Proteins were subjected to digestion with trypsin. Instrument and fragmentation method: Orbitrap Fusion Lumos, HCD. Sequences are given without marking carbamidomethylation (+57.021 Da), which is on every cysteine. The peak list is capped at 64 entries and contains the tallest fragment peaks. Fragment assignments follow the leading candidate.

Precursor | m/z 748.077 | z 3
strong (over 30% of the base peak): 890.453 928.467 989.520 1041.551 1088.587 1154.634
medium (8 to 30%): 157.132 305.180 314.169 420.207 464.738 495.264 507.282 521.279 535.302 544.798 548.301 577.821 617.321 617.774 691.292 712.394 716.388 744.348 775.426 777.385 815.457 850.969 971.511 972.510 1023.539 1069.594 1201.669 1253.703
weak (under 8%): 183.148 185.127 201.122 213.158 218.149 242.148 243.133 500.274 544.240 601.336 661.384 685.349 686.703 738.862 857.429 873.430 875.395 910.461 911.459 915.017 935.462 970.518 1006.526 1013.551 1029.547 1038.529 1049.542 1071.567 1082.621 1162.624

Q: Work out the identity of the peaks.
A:
- y3+ +GTK, 305.180
- y4+ +D, 420.207
- y5+ +K, 548.301
- y6+ +L, 661.384
- y7+ +N, 775.426
- y8+ +D, 890.453
- y9+ +V, 989.520
- y9++, 495.264
- y10+ +V, 1088.587
- y10++, 544.798
- y11+ +L, 1201.669
- y11++, 601.336
- y16++, 850.969
- y17++ +K, 915.017
- y19++ +ND, 1029.547
- y19+++, 686.703
- b2+ +AL, 185.127
- b7+, 712.394
- b9+ +TD, 928.467
- b9++, 464.738
- b10+ +I, 1041.551
- b10++, 521.279
- b11+ +L, 1154.634
- b11++, 577.821
- b12+ +V, 1253.703
- y8-NH3+, 873.430
- y9-H2O+, 971.511
- y10-NH3+, 1071.567
- b9-H2O+, 910.461
- b10-H2O+, 1023.539
- a2+, 157.132
- a10+, 1013.551
- int. LV, 213.158
- int. VVD, 314.169
- b9-H2O+ isotope, 911.459
- y9-H2O+ isotope, 972.510

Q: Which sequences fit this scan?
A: ALNDKGITDILVVDNLKDGTK, confident